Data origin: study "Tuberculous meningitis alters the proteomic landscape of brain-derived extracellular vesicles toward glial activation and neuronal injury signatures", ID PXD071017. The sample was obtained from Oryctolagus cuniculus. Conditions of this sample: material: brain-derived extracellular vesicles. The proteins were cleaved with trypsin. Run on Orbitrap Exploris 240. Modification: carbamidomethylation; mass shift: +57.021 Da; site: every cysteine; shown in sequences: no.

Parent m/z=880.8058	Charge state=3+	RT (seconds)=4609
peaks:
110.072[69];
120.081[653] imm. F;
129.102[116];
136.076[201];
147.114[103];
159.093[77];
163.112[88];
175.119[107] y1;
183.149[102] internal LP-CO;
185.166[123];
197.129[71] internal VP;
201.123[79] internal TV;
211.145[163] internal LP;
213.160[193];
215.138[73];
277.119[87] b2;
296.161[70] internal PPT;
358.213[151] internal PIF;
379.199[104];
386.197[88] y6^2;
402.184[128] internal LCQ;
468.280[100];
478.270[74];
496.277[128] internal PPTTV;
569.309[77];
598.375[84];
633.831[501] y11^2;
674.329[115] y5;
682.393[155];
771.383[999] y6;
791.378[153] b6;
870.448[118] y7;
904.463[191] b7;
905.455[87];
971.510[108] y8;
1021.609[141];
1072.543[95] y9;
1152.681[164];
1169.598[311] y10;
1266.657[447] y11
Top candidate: FELCQLLPIFLPPTTVPPECLR [confident]
Elemental formula: C123H194N28O32S2; Intensity explained: 71%; Bonds covered: 11 of 21; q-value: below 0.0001; Protein match: Neurochondrin (NCDN, G1T4X0); Precursor neutral mass: 2639.396 Da